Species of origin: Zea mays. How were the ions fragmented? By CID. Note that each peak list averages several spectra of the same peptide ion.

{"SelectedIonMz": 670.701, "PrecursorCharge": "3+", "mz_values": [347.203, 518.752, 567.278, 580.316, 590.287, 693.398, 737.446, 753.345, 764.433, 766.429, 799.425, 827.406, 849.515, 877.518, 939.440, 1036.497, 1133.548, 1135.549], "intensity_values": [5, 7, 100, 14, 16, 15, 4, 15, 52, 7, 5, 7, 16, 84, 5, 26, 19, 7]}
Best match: RLFYLALPPSVYPSVC[+57.0215]K
Match probability: 99%
Other candidates: none close
Modifications: carbamidomethylation on C16; Calculated monoisotopic mass: 2009.0808 Da; Matched intensity: 93%; Backbone bonds with an ion: 8 of 16
Annotation: b5++ 347.203 | y9++ 518.752 | y10++ 567.278 | b4+ 580.316 | y5+ 590.287 | b5+ 693.398 | y6+ 753.345 | b6+ 764.433 | a7+ 849.515 | b7+ 877.518 | y8+ 939.440 | y9+ 1036.497 | y10+ 1133.548